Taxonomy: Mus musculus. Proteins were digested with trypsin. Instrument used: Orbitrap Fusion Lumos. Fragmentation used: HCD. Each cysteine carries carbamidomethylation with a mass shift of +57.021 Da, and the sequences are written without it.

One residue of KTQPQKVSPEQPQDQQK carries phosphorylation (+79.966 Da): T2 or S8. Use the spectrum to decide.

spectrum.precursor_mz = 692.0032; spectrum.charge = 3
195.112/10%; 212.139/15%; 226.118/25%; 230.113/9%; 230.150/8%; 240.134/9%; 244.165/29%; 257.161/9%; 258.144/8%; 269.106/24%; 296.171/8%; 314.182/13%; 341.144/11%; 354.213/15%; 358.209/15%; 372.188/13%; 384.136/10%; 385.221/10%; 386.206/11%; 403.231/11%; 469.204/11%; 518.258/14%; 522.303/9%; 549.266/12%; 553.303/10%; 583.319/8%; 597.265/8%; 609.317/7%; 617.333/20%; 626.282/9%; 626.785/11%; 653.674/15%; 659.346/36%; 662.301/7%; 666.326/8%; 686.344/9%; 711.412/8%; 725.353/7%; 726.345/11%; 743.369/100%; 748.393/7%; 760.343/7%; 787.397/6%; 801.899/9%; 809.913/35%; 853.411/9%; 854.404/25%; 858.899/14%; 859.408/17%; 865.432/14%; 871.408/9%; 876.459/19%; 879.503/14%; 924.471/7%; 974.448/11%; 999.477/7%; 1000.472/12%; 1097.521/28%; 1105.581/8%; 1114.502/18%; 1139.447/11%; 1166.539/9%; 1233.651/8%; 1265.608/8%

Placement on S8 fits b2 at 230.150, b3 at 358.209 and y14^2 at 858.899; placement on T2 does not. The site is S8, that is, KTQPQKVS(ph)PEQPQDQQK.

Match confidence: 0.99
Explained peaks:
* 403.231 = y3
* 518.258 = y4
* 743.369 = y6
* 372.188 = y6^2
* 1000.472 = y8
* 1097.521 = y9
* 549.266 = y9^2
* 858.899 = y14^2
* 230.150 = b2
* 358.209 = b3
* 583.319 = b5
* 711.412 = b6
* 666.326 = b11^2
* 257.161 = y2-18
* 258.144 = y2-17
* 385.221 = y3-18
* 386.206 = y3-17
* 725.353 = y6-18
* 726.345 = y6-17
* 853.411 = y7-18
* 854.404 = y7-17
* 1166.539 = y10-98
* 1265.608 = y11-98
* 809.913 = y14-98^2
* 924.471 = y16-98^2
* 212.139 = b2-18
* 879.503 = b8-98
* 553.303 = b10-98^2
* 1233.651 = b11-98
* 617.333 = b11-98^2
* 787.397 = b14-98^2
* 659.346 = parent-98^3
* 226.118 = int(QP)
* 230.113 = int(TQ)
* 341.144 = int(PQD)
* 354.213 = int(PQK)
* 469.204 = int(QPQD)
* 597.265 = int(PQDQQ)
* 859.408 = y14^2 13C
Further peaks fit a co-eluting peptide: MHDSHLSSDEPK, 2+, precursor 691.80. Ions: y2 244.165, b2 269.106, b3 384.136, y6 662.301, y9 999.477, y10 1114.502, b10 1139.447